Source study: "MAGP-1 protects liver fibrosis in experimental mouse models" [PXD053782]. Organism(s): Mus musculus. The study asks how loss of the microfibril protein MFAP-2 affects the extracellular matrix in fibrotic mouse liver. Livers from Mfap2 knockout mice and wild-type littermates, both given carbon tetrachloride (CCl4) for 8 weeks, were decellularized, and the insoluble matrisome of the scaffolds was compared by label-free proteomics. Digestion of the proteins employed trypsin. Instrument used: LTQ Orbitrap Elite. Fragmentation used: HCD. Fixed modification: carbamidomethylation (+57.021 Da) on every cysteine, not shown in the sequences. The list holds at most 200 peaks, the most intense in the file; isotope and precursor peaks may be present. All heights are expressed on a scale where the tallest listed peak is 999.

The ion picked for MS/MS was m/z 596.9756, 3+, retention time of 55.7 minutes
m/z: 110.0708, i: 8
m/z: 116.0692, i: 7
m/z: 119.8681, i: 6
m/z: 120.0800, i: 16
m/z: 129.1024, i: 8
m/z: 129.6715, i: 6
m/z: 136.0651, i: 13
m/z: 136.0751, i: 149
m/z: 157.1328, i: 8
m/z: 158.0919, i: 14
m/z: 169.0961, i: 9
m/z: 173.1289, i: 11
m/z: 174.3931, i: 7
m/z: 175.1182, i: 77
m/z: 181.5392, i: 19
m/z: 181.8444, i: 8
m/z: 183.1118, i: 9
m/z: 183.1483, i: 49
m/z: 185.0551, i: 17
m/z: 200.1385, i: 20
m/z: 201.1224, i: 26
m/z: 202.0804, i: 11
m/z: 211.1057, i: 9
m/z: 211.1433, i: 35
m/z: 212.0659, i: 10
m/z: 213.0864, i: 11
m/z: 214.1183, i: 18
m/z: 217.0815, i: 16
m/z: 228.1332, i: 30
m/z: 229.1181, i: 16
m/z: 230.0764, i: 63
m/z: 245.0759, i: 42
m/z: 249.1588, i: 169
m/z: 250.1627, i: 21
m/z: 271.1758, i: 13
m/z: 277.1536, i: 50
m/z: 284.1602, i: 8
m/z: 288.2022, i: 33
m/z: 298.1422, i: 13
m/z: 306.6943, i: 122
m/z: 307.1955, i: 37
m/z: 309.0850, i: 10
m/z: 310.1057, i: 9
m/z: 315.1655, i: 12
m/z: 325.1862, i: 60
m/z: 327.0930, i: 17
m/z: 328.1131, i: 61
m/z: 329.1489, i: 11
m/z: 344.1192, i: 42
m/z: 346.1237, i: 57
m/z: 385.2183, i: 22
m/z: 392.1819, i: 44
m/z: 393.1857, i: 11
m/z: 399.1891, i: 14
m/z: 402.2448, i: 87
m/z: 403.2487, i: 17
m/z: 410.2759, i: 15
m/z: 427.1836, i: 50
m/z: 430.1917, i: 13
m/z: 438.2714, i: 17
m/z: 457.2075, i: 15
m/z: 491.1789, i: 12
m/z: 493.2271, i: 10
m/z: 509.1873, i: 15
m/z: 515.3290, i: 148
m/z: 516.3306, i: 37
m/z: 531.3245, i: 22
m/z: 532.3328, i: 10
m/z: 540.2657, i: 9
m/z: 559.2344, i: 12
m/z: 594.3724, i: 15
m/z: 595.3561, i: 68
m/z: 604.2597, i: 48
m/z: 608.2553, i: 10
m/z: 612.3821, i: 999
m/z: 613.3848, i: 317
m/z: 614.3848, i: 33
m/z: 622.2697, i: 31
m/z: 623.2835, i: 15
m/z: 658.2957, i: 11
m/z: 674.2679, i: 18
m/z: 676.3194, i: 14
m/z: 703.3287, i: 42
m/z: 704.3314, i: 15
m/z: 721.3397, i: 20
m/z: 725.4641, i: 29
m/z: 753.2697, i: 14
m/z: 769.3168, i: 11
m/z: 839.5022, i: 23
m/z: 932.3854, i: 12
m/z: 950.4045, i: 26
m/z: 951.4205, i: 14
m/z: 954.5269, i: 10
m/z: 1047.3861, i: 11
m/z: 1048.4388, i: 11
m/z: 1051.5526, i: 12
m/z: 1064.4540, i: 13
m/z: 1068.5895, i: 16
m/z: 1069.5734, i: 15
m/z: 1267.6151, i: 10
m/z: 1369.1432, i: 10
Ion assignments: 175.1182 is y1 +R, 288.2022 is y2 +L, 402.2448 is y3 +N, 515.3290 is y4 +L, 612.3821 is y5 +P, 306.6943 is y5²⁺, 725.4641 is y6 +I, 839.5022 is y7 +N, 954.5269 is y8 +D, 277.1536 is b2 +YI, 392.1819 is b3 +D, 622.2697 is b5 +ET, 721.3397 is b6 +V, 950.4045 is b8 +ND, 1064.4540 is b9 +N, 158.0919 is y1-NH3, 271.1758 is y2-NH3, 385.2183 is y3-NH3, 595.3561 is y5-NH3, 1051.5526 is y9-NH3, 604.2597 is b5-H2O, 703.3287 is b6-H2O, 249.1588 is a2, 173.1289 is internal-TV-CO, 183.1118 is internal-TV-H2O, 183.1483 is internal-IP-CO, 200.1385 is internal-NI-CO, 201.1224 is internal-TV, 202.0804 is internal-ND-CO, 211.1433 is internal-IP, 214.1183 is internal-VN, 217.0815 is internal-DE-CO, 228.1332 is internal-NI, 229.1181 is internal-ID, 230.0764 is internal-ND, 245.0759 is internal-DE, 315.1655 is internal-TVN, 325.1862 is internal-NIP, 328.1131 is internal-DET-H2O, 344.1192 is internal-NDN, 346.1237 is internal-DET, 430.1917 is internal-TVND, 438.2714 is internal-NIPL, 136.0751 is Y immonium, 250.1627 is a2 M+1, 307.1955 is y5²⁺ M+1, 393.1857 is b3 M+1, 403.2487 is y3 M+1, 516.3306 is y4 M+1, 613.3848 is y5 M+1, 614.3848 is y5 M+2, 704.3314 is b6-H2O M+1
Sequences that fit:
* YIDETVNDNIPLNLR | secure
Chemical formula: C78H125N21O27
Error: -0.2 ppm
Cleavages seen: 12 of 14
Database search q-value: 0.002
Organism: Mus musculus
Measured neutral mass: 1787.905 Da
Specificity: one end was not made by the enzyme